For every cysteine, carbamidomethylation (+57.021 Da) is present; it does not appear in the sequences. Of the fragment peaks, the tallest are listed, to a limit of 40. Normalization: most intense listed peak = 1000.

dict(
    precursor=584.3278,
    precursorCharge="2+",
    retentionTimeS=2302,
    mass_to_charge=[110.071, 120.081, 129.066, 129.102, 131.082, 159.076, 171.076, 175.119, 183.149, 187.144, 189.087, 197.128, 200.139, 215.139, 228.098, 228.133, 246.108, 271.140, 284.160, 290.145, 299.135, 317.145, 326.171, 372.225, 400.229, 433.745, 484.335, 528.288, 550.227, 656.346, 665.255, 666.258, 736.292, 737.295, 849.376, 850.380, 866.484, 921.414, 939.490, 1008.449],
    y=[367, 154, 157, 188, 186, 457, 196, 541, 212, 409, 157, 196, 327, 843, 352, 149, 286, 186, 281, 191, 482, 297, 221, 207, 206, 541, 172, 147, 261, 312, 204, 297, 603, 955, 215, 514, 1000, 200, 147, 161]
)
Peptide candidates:
- STLPLQQPQR	99%
Mods: none
Calculated monoisotopic mass: 1166.6408 Da
Backbone bonds with an ion: 6 of 9
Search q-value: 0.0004
Protein: Sterile alpha motif, type 2 (A0A0F7SWL7)
Annotation:
- 175.119: y1 +R
- 400.229: y3 +PQ
- 528.288: y4 +Q
- 656.346: y5 +Q
- 866.484: y7 +PL
- 433.745: y7^2
- 189.087: b2 +ST
- 171.076: b2-H2O
- 284.160: b3-H2O
Probably mixed in: TGSAIADMEDR [z=2] - b2 159.076, b3 246.108, y2 290.145, b4 317.145, y4 550.227, y5 665.255, y6 736.292, y7 849.376

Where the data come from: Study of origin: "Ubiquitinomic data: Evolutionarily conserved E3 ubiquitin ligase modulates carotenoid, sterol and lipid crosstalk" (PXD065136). Taxonomy: Phaffia rhodozyma. Sample conditions: strain: CBS 6938; material: cells; time: 12 h culture; extract: K-ε-GG ubiquitin remnant peptide enrichment. The sample was digested using trypsin. Spectra were recorded on Q Exactive HF-X using HCD fragmentation.